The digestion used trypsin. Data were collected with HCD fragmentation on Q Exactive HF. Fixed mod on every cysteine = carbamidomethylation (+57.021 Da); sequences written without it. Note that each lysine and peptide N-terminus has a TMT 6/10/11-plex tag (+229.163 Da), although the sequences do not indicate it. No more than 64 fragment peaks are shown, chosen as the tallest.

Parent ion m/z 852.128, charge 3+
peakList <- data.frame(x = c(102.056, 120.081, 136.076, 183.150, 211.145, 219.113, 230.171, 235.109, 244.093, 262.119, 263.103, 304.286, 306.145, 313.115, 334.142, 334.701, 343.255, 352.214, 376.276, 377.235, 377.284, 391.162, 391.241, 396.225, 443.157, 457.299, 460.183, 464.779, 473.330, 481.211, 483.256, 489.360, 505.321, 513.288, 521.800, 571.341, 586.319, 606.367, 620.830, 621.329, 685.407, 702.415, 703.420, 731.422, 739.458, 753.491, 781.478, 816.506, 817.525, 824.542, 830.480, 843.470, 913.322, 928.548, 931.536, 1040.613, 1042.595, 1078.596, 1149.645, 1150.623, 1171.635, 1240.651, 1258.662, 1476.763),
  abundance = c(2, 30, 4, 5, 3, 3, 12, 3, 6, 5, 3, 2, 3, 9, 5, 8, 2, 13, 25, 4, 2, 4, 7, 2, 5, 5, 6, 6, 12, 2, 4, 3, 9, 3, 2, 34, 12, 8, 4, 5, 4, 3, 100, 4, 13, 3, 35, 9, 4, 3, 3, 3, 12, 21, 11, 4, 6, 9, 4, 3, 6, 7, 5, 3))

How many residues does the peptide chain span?
18 residues in total.

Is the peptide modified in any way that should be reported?
Modifications to report: none.

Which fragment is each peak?
| m/z | ion |
|---|---|
| 703.420 | y4 |
| 781.478 | b5 |
| 571.341 | b3 |
| 120.081 | immonium F |
| 376.276 | y1 |
| 928.548 | b6 |
| 352.214 | y4^2 |
| 230.171 | tag ion |
| 931.536 | y6 |
| 505.321 | y2 |
| 1078.596 | y7 |
| 816.506 | y5 |
| 606.367 | y3 |
| 1240.651 | b9-18 |
| 1171.635 | b8 |
| 244.093 | internal-NE |
| 1042.595 | b7 |
| 334.142 | internal-AFD |
| 262.119 | internal-FN |
| 183.150 | internal-PI-28 |
| 1258.662 | b9 |
| 457.299 | b2 |
| 1149.645 | y8 |
| 685.407 | y4-18 |
| 391.162 | internal-FNE |
| 211.145 | internal-PI |
| 1476.763 | b11 |
| 219.113 | internal-FA |
| 235.109 | internal-SF |
| 263.103 | internal-FD |
| 306.145 | internal-SFA |
| 481.211 | internal-FAFD |
| 102.056 | immonium E |

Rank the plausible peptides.
NLNPIFNESFAFDIPTEK
Match probability: 0.99
Not ruled out: nothing close

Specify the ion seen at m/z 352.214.
m/z 352.214 is y4^2: the last 4 residues (PTEK), charge 2+.

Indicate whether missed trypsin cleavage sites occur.
The peptide contains none.

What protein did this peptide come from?
Synaptotagmin-7 (Syt7, Q62747), residues 328 to 345.

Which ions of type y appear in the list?
y1, y2, y3, y4, y5, y6, y7 and y8.